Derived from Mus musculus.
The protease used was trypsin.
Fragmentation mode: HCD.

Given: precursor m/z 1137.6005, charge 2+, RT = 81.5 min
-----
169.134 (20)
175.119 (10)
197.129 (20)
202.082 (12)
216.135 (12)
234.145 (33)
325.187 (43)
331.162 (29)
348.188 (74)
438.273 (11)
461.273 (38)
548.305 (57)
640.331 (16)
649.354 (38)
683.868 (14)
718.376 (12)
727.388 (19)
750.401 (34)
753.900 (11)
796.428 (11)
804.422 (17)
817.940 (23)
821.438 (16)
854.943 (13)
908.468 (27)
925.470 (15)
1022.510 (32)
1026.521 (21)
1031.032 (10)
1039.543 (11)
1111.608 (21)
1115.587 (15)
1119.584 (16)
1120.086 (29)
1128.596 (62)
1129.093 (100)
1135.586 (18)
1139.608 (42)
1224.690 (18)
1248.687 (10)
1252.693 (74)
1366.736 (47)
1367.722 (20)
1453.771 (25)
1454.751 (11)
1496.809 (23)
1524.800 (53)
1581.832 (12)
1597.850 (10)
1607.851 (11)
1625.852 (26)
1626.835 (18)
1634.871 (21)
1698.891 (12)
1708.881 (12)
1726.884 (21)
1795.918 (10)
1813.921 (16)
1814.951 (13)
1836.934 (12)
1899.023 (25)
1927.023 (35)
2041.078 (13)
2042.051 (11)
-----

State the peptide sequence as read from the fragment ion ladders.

In neutral form, the 2+ precursor at m/z 1137.6005 has a mass of 2273.186 Da.

We read the y series from the C-terminus, starting from water plus a proton (19.018):
y2 234.145: +215.127 = a gap that could be K + S
y3 348.188: +114.043 = N
y4 461.273: +113.085 = L/I
y5 548.305: +87.032 = S
y6 649.354: +101.049 = T
y7 750.401: +101.047 = T
y8 821.438: +71.037 = A
y9 908.468: +87.030 = S
y10 1022.510: +114.042 = N
y11 1135.586: +113.076 = L/I
y12 1248.687: +113.101 = L/I
y? 1634.871: +386.184 = a stretch of undetermined residues
y? 1836.934: +202.063 = a gap that could be A + M, or D + S
Final y -> MH+: 437.26 = a stretch of undetermined residues

The b series is read from the N-terminus and starts from a proton (1.007):
b2 197.129: +196.122 = a gap that could be P + V
b3 325.187: +128.058 = Q
b4 438.273: +113.086 = L/I
b6 640.331: +202.058 = a gap that could be A + M, or D + S
b7 796.428: +156.097 = R
b8 925.470: +129.042 = E
b9 1026.521: +101.051 = T
b10 1139.608: +113.087 = L/I
b11 1252.693: +113.085 = L/I
b12 1366.736: +114.043 = N
b13 1453.771: +87.035 = S
b14 1524.800: +71.029 = A
b15 1625.852: +101.052 = T
b16 1726.884: +101.032 = T
b17 1813.921: +87.037 = S
b18 1927.023: +113.102 = L/I
b19 2041.078: +114.055 = N
Remaining mass between the last b ion and MH+ - H2O: 215.11 = a gap that could be N + T, or Q + S

Putting the steps together: [196.122 Da]QL[202.058 Da]RETLLNSATTSLN[215.127 Da]. This is not a full sequence. Any L could be I.

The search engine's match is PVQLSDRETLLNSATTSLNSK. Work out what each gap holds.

Gap 196.122 -> PV (196.121)
Gap 202.058 -> SD (202.059)
Gap 215.127 -> SK (215.127)
Whole peptide: calculated 2273.186 Da, measured 2273.186.

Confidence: 99%
Labelled peaks: 234.145 y2; 348.188 y3; 461.273 y4; 548.305 y5; 649.354 y6; 750.401 y7; 821.438 y8; 908.468 y9; 1022.510 y10; 1135.586 y11; 1248.687 y12; 1634.871 y15; 817.940 y15++; 1836.934 y17; 1039.543 y19++; 197.129 b2; 325.187 b3; 438.273 b4; 640.331 b6; 796.428 b7; 925.470 b8; 1026.521 b9; 1139.608 b10; 1252.693 b11; 1366.736 b12; 683.868 b12++; 1453.771 b13; 727.388 b13++; 1524.800 b14; 1625.852 b15; 1726.884 b16; 1813.921 b17; 1927.023 b18; 2041.078 b19; 216.135 y2-H2O; 331.162 y3-NH3; 1031.032 y19-NH3++; 718.376 b13-H2O++; 753.900 b14-H2O++; 1607.851 b15-H2O; 1708.881 b16-H2O; 854.943 b16-H2O++; 1795.918 b17-H2O; 169.134 a2; 1111.608 a10; 1224.690 a11; 1496.809 a14; 1597.850 a15; 1899.023 a18; 1128.596 prec-H2O++; 1129.093 prec-NH3++; 202.082 int(NS)